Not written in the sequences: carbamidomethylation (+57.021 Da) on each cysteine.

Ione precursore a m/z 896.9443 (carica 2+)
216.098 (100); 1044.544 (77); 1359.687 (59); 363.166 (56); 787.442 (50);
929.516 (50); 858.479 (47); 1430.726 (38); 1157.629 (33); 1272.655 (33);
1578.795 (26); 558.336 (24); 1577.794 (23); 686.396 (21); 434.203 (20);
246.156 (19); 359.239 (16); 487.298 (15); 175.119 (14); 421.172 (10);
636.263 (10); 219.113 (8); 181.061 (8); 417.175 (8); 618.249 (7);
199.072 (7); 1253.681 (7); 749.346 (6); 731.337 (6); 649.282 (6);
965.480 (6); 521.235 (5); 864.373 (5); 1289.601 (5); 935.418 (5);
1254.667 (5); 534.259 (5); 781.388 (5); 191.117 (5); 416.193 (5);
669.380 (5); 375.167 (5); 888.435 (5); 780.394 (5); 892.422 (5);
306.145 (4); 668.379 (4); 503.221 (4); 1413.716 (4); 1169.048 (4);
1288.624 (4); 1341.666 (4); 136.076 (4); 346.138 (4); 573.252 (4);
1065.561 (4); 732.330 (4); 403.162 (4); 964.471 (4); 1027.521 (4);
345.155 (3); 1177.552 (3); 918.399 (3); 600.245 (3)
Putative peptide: SQFASDLDAATQAQLAR
Estimated confidence: 99%
Also possible: none in contention
Formula: C75H121N23O28 | Calculated mass: 1791.8751 Da | Intensity explained: 88% | Cleavages seen: 15 of 16 | Protein match: ATP synthase subunit alpha (atpA, P27179) | Residues: 397-413 | Order not shown by the fragments: S1-Q2
Marked peaks: y1 (175.119), y2 (246.156), y3 (359.239), y4 (487.298), y5 (558.336), y6 (686.396), y7 (787.442), y8 (858.479), y9 (929.516), y10 (1044.544), y11 (1157.629), y12 (1272.655), y13 (1359.687), y14 (1430.726), y15 (1577.794), b2 (216.098), b3 (363.166), b4 (434.203), b5 (521.235), b6 (636.263), b7 (749.346), b8 (864.373), b9 (935.418), y10-NH3 (1027.521), y13-H2O (1341.666), y15-H2O^2 (780.394), b2-NH3 (199.072), b3-H2O (345.155), b3-NH3 (346.138), b4-H2O (416.193), b4-NH3 (417.175), b5-H2O (503.221), b6-H2O (618.249), b7-H2O (731.337), precursor-NH3^2 (888.435), int(FA-CO) (191.117), int(FA) (219.113), int(FAS) (306.145), int(FASD) (421.172), y15 isotope (1578.795)

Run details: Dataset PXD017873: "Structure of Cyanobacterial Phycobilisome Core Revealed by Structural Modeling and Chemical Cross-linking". The sample was sourced from Synechocystis sp. PCC 6803 substr. GT-S. Digestion of the proteins employed trypsin. Spectrometer: Q Exactive HF.